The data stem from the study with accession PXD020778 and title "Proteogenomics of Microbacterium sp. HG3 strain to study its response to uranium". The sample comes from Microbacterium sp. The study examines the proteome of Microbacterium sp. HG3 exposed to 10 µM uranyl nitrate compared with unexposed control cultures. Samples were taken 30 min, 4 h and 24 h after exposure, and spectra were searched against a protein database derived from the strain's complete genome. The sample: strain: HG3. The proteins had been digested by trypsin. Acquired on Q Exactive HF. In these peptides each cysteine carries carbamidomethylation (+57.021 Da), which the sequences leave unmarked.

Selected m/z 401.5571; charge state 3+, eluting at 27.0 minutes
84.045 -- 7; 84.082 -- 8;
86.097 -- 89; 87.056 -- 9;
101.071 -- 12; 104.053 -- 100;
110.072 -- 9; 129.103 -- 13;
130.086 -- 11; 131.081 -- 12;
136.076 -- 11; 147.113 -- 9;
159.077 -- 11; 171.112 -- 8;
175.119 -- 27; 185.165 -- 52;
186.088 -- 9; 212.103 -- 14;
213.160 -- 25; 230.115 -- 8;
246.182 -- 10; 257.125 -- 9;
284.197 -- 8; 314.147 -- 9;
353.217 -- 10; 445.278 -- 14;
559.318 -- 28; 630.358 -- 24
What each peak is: 104.053 imm. M, 86.097 imm. L/I, 185.165 a2, 559.318 y5, 213.160 b2, 630.358 y6, 445.278 y4, 212.103 int ASA-18, 129.103 y1-18, 131.081 int AS-28, 101.071 imm. Q, 159.077 int AS, 130.086 y1-17, 246.182 y2, 353.217 b4-18, 257.125 int ANA, 314.147 int NAQ, 147.113 y1, 87.056 imm. N, 186.088 int AN, 84.082 imm. K-17, 284.197 b3, 171.112 int VA, 230.115 int ASA, 84.045 imm. Q-17
Interpretation: LVASAMANAQVK (almost certain)
Mods: none | Chemical formula: C51H91N15O16S | Share of listed intensity explained: 92% | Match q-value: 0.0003 | Order not shown by the fragments: L1-V2, S4-M6, A9-Q10